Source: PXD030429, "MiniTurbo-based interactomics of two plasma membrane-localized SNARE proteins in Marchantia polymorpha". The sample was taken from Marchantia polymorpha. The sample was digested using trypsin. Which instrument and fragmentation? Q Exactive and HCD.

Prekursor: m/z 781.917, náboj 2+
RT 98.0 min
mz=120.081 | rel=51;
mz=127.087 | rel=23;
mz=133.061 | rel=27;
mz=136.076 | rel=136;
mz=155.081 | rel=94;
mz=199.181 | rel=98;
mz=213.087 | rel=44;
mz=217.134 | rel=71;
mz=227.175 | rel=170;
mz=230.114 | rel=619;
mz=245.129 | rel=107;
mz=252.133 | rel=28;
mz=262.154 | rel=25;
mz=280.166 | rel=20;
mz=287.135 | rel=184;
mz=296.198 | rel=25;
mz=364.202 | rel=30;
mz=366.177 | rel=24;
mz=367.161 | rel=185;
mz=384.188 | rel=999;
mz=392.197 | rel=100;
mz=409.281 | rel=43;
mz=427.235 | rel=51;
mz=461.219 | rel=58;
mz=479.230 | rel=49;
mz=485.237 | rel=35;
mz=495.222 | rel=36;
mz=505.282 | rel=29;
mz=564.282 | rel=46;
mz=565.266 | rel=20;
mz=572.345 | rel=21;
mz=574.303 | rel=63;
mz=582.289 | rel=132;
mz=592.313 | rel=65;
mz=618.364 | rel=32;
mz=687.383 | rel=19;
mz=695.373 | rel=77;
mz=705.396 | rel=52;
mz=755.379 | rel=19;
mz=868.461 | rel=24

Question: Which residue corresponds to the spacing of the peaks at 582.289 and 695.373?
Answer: That is a gap of 113.084, so it matches leucine or isoleucine (L/I) (residue mass 113.084).

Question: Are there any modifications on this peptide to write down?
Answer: No, there is none to report.

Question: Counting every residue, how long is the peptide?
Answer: Residues: 14.

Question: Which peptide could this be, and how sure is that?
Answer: LLYPFFSLPTPGPN
Conf.: 99%

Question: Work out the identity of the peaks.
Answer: 133.061 is y1 +N, 230.114 is y2 +P, 287.135 is y3 +G, 384.188 is y4 +P, 485.237 is y5 +T, 582.289 is y6 +P, 695.373 is y7 +L, 227.175 is b2 +LL, 868.461 is b7, 213.087 is y2-NH3, 366.177 is y4-H2O, 367.161 is y4-NH3, 564.282 is y6-H2O, 565.266 is y6-NH3, 199.181 is a2, 127.087 is int PG-CO, 155.081 is int PG, 217.134 is int PF-CO, 245.129 is int PF, 252.133 is int PGP, 392.197 is int PFF, 479.230 is int PFFS, 592.313 is int PFFSL, 120.081 is imm. F, 136.076 is imm. Y